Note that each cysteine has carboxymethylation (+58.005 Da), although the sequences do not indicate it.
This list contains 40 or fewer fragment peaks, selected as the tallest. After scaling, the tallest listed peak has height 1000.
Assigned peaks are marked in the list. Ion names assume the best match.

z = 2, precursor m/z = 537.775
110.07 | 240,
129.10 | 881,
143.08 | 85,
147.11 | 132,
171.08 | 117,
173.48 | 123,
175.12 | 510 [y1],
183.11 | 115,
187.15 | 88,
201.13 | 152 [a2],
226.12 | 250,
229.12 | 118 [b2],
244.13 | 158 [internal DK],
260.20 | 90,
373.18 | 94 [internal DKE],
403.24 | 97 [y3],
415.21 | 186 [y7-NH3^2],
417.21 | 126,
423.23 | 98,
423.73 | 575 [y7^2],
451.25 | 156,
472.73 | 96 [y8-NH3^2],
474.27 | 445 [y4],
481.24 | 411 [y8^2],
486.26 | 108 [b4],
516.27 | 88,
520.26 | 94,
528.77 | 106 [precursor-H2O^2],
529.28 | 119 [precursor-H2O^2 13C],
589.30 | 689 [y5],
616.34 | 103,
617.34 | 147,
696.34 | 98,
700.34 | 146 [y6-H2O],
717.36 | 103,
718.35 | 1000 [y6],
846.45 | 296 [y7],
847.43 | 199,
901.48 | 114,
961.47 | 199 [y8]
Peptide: LDKEN(deam)ALDR, 0.50; else LDKEN(deam)AIDR, 0.50
Mass alone cannot separate the I and L versions.
Observed mass: 1073.535 Da

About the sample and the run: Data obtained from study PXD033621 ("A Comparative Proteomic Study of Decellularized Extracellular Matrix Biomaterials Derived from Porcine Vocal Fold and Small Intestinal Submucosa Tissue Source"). The biological source of the sample is Sus scrofa. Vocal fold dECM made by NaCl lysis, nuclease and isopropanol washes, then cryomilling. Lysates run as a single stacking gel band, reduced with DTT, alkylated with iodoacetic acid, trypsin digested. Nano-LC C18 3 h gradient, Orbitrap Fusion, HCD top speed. Conditions of this sample: material: small intestinal submucosa; treatment: decellularized (commercial). Proteins were proteolysed with trypsin. The peptides were measured on Orbitrap Fusion.